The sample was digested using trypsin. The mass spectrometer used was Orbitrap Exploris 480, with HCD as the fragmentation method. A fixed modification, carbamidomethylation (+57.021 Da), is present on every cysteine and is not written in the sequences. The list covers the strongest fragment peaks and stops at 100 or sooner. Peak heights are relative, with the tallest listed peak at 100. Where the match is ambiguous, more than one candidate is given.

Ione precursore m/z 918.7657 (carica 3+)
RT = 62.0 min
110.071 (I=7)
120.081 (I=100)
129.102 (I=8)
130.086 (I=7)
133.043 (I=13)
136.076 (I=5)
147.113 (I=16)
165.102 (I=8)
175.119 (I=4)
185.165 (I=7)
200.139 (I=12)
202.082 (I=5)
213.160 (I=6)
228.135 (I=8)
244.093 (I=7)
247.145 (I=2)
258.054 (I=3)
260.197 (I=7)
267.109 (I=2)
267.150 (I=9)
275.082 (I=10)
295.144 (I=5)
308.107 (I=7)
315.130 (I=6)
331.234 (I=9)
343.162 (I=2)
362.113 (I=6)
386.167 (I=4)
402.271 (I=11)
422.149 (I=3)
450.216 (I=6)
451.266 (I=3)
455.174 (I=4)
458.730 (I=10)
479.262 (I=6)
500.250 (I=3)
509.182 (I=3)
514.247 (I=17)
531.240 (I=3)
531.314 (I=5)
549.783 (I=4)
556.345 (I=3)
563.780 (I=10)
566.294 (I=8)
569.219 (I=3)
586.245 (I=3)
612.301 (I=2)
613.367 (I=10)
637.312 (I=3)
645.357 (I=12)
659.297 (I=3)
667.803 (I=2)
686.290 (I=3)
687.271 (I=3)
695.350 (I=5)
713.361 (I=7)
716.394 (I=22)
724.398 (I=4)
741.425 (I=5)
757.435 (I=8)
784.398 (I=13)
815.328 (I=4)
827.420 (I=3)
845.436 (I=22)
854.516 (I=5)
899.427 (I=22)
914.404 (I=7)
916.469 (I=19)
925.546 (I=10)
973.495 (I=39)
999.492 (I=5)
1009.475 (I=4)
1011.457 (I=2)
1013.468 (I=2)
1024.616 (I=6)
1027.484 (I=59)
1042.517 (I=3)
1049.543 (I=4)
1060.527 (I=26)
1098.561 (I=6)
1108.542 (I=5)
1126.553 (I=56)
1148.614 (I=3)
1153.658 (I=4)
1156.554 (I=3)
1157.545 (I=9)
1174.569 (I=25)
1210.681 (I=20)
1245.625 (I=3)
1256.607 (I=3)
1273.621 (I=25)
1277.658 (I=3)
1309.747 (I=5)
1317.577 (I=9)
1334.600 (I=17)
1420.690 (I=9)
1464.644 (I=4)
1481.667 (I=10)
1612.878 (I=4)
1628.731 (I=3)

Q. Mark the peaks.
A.
y1+ +K: 147.113
y2+ +I: 260.197
y3+ +A: 331.234
y4+ +A: 402.271
y5+ +E: 531.314
y6+ +N: 645.357
y7+ +A: 716.394
y8+ +E: 845.436
y9+ +A: 916.469
y10+ +G: 973.495
y11+ +S: 1060.527
y12+ +N: 1174.569
y13+ +C: 1334.600
y13++: 667.803
y14+ +F: 1481.667
y15+ +F: 1628.731
b2+ +LV: 213.160
b4+ +EH: 479.262
b5+ +S: 566.294
b6+ +F: 713.361
b7+ +A: 784.398
b8+ +D: 899.427
b8++: 450.216
b9+ +Q: 1027.484
b9++: 514.247
b10+ +V: 1126.553
b10++: 563.780
b11+ +F: 1273.621
b11++: 637.312
b12+ +F: 1420.690
y1-H2O+: 129.102
y1-NH3+: 130.086
y8-H2O+: 827.420
y11-H2O+: 1042.517
y12-H2O+: 1156.554
y12-NH3+: 1157.545
y13-NH3+: 1317.577
y13-NH3++: 659.297
y14-NH3+: 1464.644
b6-H2O+: 695.350
b9-H2O+: 1009.475
b10-H2O+: 1108.542
a2+: 185.165
a4+: 451.266
a9+: 999.492
a10+: 1098.561
a11+: 1245.625
internal-QV-CO: 200.139
internal-NS: 202.082
internal-QV: 228.135
internal-DQ: 244.093
internal-VF: 247.145
internal-EH: 267.109
internal-FF-CO: 267.150
internal-CN: 275.082
internal-FF: 295.144
internal-FC: 308.107
internal-ADQ: 315.130
internal-DQV: 343.162
internal-CNS: 362.113
internal-AEAN: 386.167
internal-FCN: 422.149
internal-FFC: 455.174
internal-FCNS: 509.182
internal-FFCN: 569.219
imm(H): 110.071
imm(F): 120.081
imm(C(cam)): 133.043

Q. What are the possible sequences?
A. LVEHSFADQVFFCNSGAEANEAAIK [0.99]

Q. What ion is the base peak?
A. m/z 120.081 is due to imm(F), that is, the immonium ion of phenylalanine.

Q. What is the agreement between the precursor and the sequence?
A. m/z calculated: 918.7658. Resulting error: -0.1 ppm.

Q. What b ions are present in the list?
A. b2, b4, b5, b6, b7, b8, b9, b10, b11 and b12.